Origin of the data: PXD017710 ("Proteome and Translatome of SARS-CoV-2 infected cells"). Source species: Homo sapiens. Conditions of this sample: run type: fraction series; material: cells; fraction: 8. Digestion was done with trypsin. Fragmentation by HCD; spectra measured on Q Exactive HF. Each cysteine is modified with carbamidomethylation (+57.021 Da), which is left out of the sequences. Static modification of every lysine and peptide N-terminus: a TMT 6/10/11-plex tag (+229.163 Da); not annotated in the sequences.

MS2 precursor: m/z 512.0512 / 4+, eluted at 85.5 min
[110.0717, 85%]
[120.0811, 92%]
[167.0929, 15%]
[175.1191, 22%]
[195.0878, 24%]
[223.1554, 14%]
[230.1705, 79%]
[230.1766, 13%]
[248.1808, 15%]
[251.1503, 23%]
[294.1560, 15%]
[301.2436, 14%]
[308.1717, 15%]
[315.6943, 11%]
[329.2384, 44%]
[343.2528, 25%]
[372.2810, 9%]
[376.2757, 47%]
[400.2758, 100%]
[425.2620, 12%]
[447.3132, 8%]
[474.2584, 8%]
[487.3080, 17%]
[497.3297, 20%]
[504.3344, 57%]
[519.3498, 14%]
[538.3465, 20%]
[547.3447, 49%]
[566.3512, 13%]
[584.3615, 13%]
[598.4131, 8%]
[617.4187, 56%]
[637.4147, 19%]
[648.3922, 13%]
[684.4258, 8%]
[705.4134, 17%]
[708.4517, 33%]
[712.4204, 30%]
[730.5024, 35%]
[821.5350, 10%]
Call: VAFTGSTEVGHLIQK
Match probability: 99%
Modified residues: only the fixed ones
Mass error: +1.7 ppm
Intensity explained: 74%
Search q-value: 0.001
Protein match: Aldehyde dehydrogenase X, mitochondrial (ALDH1B1, P30837)
Residues: 258-272
Organism: Homo sapiens
Stretches of unproven order: S6-H11
Interpreted peaks:
[110.0717, 85%] imm H
[120.0811, 92%] imm F
[167.0929, 15%] int. GH-CO
[175.1191, 22%] unassigned
[195.0878, 24%] int. GH
[223.1554, 14%] int. HL-CO
[230.1705, 79%] whole tag
[230.1766, 13%] unassigned
[248.1808, 15%] unassigned
[251.1503, 23%] int. HL
[294.1560, 15%] int. VGH
[301.2436, 14%] a1
[308.1717, 15%] int. GHL
[315.6943, 11%] unassigned
[329.2384, 44%] b1
[343.2528, 25%] unassigned
[372.2810, 9%] a2
[376.2757, 47%] y1
[400.2758, 100%] b2
[425.2620, 12%] unassigned
[447.3132, 8%] unassigned
[474.2584, 8%] unassigned
[487.3080, 17%] y2-NH3
[497.3297, 20%] unassigned
[504.3344, 57%] y2
[519.3498, 14%] a3
[538.3465, 20%] unassigned
[547.3447, 49%] b3
[566.3512, 13%] unassigned
[584.3615, 13%] unassigned
[598.4131, 8%] unassigned
[617.4187, 56%] y3
[637.4147, 19%] unassigned
[648.3922, 13%] b4
[684.4258, 8%] unassigned
[705.4134, 17%] b5
[708.4517, 33%] unassigned
[712.4204, 30%] unassigned
[730.5024, 35%] y4
[821.5350, 10%] unassigned